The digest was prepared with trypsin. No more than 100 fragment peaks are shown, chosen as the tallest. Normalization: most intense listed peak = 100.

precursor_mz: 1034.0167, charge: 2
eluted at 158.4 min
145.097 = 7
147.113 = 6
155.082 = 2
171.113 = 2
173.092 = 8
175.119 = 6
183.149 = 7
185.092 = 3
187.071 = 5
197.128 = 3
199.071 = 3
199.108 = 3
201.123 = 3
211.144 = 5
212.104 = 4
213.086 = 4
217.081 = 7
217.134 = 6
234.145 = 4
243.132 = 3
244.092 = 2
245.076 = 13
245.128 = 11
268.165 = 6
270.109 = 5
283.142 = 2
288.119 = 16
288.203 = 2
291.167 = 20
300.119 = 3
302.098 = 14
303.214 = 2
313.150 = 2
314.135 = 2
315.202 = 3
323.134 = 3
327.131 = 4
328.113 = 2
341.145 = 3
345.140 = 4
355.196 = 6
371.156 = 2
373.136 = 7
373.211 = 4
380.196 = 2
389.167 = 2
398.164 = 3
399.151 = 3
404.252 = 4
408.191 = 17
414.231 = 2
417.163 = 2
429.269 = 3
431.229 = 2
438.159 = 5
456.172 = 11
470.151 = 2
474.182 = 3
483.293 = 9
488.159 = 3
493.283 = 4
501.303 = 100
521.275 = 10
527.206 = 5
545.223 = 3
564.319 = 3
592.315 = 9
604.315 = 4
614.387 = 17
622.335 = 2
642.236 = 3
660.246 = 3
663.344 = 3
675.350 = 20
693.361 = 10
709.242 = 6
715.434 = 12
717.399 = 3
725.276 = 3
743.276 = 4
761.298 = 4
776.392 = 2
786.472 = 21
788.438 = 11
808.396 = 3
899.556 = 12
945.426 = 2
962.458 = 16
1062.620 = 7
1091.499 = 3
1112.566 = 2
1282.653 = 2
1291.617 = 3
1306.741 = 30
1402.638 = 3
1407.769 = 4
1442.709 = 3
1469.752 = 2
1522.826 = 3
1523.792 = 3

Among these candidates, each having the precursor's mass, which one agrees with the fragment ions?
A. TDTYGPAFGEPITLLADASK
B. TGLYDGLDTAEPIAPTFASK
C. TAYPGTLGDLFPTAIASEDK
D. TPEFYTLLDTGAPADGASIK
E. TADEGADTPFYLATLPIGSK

E

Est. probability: 0.99
Fragment ions: y1 at 147.11, y2 at 234.15, y3 at 291.17, y4 at 404.25, y5 at 501.30, y6 at 614.39, y7 at 715.43, y8 at 786.47, y9 at 899.56, y10 at 1062.62, y12 at 1306.74, y14 at 1522.83, b2 at 173.09, b3 at 288.12, b4 at 417.16, b5 at 474.18, b6 at 545.22, b7 at 660.25, b8 at 761.30, y5-H2O at 483.29, b2-H2O at 155.08, b3-H2O at 270.11, b4-H2O at 399.15, b5-H2O at 456.17, b6-H2O at 527.21, b7-H2O at 642.24, a2 at 145.10, a4 at 389.17, int(IG) at 171.11, int(LP-CO) at 183.15, int(AD) at 187.07, int(DT-H2O) at 199.07, int(TP) at 199.11, int(LP) at 211.14, int(DT) at 217.08, int(PF-CO) at 217.13, int(GAD) at 244.09, int(DE) at 245.08, int(PF) at 245.13, int(PIG) at 268.17, int(DEG) at 302.10, int(DTP) at 314.14, int(GADT) at 345.14, int(PIGS) at 355.20, int(ADEG) at 373.14, int(PFY) at 408.19, int(PFYL) at 521.28, int(PFYLA) at 592.32, int(PFYLAT) at 693.36